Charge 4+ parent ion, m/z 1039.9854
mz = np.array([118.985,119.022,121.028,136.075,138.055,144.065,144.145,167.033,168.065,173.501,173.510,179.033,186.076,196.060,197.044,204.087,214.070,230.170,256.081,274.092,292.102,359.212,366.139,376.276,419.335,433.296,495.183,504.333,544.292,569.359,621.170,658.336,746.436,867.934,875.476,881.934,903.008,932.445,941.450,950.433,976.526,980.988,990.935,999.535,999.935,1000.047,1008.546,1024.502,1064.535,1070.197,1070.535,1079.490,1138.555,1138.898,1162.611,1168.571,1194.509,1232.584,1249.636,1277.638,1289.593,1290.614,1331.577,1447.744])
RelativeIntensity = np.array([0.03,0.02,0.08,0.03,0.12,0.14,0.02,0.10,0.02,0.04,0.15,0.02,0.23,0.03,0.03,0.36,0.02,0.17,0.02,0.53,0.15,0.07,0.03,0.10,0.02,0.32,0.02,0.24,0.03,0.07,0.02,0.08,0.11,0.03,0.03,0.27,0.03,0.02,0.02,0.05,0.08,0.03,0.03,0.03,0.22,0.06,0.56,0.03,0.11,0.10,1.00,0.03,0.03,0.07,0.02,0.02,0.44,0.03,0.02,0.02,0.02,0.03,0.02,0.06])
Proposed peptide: (tmt)-EANNYEEDPNK(tmt)PTSWTENQAGK(tmt) with O-linked sugar of composition HexNAc1Hex1NeuAc2 (+947.323 Da) (unlocalised)
Estimated confidence: 90%
Assigned peaks:
136.075	immonium Y
138.055	ox HexNAc fragment
144.065	ox HexNAc fragment
168.065	ox HexNAc-2H2O
186.076	ox HexNAc-H2O
204.087	ox HexNAc
230.170	intact tag
274.092	ox NeuAc-H2O
292.102	ox NeuAc
359.212	b1+
366.139	ox HexHexNAc
376.276	y1+
433.296	y2+
504.333	y3+
544.292	b3+
569.359	internal-PNK(tmt)
658.336	b4+
746.436	y5+
875.476	y6+
881.934	b11++
903.008	y12++
950.433	b6+
976.526	y7+
980.988	b13++
999.535	y14-H2O++
1008.546	y14++
1024.502	b14++
1070.535	Y0+++
1079.490	b7+
1162.611	y8+
1194.509	b8+
1232.584	b17++
1249.636	y9+
1447.744	y11+

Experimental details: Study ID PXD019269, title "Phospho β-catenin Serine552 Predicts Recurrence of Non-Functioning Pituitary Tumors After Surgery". The biological source of the sample is Homo sapiens. The protease here was trypsin. Mass spectrometer: LTQ Orbitrap. Fragmentation method: HCD.